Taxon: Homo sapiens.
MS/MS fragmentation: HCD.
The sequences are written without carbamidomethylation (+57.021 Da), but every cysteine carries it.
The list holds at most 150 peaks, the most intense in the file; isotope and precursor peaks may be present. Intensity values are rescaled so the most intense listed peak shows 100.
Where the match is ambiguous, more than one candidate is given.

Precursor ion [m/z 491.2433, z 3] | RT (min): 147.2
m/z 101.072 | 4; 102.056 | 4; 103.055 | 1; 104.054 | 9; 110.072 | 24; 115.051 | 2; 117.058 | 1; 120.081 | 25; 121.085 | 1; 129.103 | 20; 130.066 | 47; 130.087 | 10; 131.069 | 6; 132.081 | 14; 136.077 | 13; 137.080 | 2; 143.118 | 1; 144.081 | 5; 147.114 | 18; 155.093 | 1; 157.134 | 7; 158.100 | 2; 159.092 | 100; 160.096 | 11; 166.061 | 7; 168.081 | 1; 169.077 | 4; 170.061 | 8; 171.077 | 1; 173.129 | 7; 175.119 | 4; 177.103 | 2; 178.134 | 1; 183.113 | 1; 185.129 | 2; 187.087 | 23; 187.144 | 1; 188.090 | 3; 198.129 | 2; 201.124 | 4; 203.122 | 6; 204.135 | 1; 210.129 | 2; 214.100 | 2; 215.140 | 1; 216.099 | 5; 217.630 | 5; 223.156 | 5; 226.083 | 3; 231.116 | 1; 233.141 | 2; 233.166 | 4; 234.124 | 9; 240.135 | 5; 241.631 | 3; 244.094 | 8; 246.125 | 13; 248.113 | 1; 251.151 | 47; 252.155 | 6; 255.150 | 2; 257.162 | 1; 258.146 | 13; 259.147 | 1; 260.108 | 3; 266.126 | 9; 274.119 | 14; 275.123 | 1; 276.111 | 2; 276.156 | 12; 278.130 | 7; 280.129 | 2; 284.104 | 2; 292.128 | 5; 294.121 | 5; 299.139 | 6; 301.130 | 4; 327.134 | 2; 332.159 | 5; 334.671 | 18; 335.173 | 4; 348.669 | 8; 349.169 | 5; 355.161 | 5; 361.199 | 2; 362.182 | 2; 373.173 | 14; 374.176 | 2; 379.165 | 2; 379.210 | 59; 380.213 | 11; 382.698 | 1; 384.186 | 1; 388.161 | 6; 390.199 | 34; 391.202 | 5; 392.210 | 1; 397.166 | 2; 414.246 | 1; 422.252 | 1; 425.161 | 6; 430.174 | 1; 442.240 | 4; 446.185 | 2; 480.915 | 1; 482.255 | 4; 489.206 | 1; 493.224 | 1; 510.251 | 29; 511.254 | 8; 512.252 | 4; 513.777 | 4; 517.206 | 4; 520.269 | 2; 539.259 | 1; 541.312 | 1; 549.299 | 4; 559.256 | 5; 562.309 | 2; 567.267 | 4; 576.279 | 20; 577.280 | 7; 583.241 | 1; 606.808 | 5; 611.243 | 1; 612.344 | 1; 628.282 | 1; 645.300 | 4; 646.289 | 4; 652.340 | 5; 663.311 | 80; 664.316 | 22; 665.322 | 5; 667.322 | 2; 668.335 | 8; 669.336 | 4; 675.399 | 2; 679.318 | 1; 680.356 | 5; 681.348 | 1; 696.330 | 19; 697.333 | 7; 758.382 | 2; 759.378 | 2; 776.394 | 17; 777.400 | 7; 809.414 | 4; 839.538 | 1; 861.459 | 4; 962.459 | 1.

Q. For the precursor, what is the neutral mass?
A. In daltons, 1470.708, from (m/z − 1.00728) × 3.

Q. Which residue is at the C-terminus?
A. Lysine [K].

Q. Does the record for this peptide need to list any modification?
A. Yes, as follows: deamidation on Q10.

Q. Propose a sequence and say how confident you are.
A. LHQMWLSWNQ(deam)K (near certain)

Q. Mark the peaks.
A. immonium Q at 101.07, immonium M at 104.05, immonium H at 110.07, y(1)-H2O+ at 129.10, y(2)-NH3++ at 130.07, y(1)-NH3+ at 130.09, y(1)+ at 147.11, immonium W at 159.09, immonium W 13C at 160.10, internal-LS-CO at 173.13, internal-LS-H2O at 183.11, y(3)-NH3++ at 187.09, internal-LS at 201.12, internal-NQ(deam)-CO at 216.10, a(2)+ at 223.16, b(2)-H2O+ at 233.14, internal-NQ(deam) at 244.09, internal-SW-CO at 246.13, b(2)+ at 251.15, b(2)+ 13C at 252.16, y(2)-H2O+ at 258.15, y(2)-H2O+ 13C at 259.15, internal-QM at 260.11, internal-HQ at 266.13, internal-SW at 274.12, internal-SW 13C at 275.12, y(2)+ at 276.16, y(4)-NH3++ at 280.13, internal-WN at 301.13, y(5)++ at 332.16, b(5)++ at 348.67, b(5)++ 13C at 349.17, b(3)-H2O+ at 361.20, b(3)-NH3+ at 362.18, y(3)-NH3+ at 373.17, y(3)-NH3+ 13C at 374.18, b(3)+ at 379.21, b(3)+ 13C at 380.21, internal-SWN at 388.16, y(3)+ at 390.20, y(3)+ 13C at 391.20, internal-HQM at 397.17, internal-WNQ(deam) at 430.17, internal-QMW at 446.19, a(4)+ at 482.26, b(4)-NH3+ at 493.22, b(4)+ at 510.25, b(4)+ 13C at 511.25, internal-SWNQ(deam) at 517.21, y(4)-NH3+ at 559.26, y(4)+ at 576.28, y(4)+ 13C at 577.28, y(5)-H2O+ at 645.30, y(5)-NH3+ at 646.29, y(5)+ at 663.31, y(5)+ 13C at 664.32, y(5)+ 13C2 at 665.32, a(5)+ at 668.34, a(5)+ 13C at 669.34, b(5)+ at 696.33, b(5)+ 13C at 697.33, y(6)-H2O+ at 758.38, y(6)+ at 776.39, y(6)+ 13C at 777.40, b(6)+ at 809.41

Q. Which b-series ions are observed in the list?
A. b2, b3, b4, b5 and b6.